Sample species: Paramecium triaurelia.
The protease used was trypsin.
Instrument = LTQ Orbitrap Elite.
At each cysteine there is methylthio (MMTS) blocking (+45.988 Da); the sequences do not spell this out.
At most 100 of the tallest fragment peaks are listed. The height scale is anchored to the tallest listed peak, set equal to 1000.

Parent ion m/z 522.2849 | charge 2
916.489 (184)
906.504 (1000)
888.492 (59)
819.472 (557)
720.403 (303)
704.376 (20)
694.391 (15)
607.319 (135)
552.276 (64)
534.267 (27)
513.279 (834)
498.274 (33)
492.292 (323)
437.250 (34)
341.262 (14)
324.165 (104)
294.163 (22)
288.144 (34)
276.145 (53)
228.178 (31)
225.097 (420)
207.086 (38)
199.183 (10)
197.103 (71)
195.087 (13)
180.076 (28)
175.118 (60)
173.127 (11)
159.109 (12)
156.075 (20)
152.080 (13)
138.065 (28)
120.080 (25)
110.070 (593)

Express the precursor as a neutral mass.
Computed: 1042.555 Da. Method: (m/z − 1.00728) × 2.

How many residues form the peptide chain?
Number of residues: 9.

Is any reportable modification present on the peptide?
No, there is none to report.

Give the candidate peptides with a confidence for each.
HSVIDGIFR, probability 0.99

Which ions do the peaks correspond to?
y1 at 175.118; y4 at 492.292; y5 at 607.319; y6 at 720.403; y7 at 819.472; y8 at 906.504; b2 at 225.097; b3 at 324.165; b4 at 437.250; b5 at 552.276; y8-H2O at 888.492; b2-H2O at 207.086; b5-H2O at 534.267; b7-H2O at 704.376; a2 at 197.103; precursor-H2O^2 at 513.279; imm. H at 110.070; imm. F at 120.080